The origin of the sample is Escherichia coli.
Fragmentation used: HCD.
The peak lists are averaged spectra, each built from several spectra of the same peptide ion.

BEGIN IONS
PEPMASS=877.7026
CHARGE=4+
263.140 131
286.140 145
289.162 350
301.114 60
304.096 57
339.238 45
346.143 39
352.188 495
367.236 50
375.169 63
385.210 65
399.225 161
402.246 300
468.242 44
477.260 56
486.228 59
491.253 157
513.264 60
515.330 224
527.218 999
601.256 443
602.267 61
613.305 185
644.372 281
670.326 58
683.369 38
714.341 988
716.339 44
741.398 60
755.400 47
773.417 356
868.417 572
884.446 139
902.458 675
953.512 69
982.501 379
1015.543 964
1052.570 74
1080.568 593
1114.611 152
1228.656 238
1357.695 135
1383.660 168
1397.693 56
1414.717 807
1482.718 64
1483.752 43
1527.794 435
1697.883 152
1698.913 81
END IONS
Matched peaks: 289.162 y2; 402.246 y3; 515.330 y4; 644.372 y5; 773.417 y6; 902.458 y7; 1015.543 y8; 1114.611 y9; 486.228 b4; 601.256 b5; 714.341 b6; 868.417 b8; 491.253 b9(2+); 1080.568 b10; 1383.660 b13; 1482.718 b14; 755.400 y6-18; 884.446 y7-18; 1052.570 a10; 286.140 int(DLG); 304.096 int(MDG); 346.143 int(VMD); 367.236 int(PGLV); 385.210 int(VDLG); 399.225 int(DLGI); 613.305 int(PGLVMD); 602.267 b5 13C
Candidates, best first:
* VRDDDIPGLVMDGVVDLGIIGEN(deam)VLEEELLNR - almost certain, 99%
Modified residues: deamidation on N23
Calculated mass: 3506.7814 Da
Backbone bonds with an ion: 16 of 31
Taxon: Escherichia coli
Order not fixed by the main ion series: V1-D4, P7-G8, M11-G13, V15-N23, N31-R32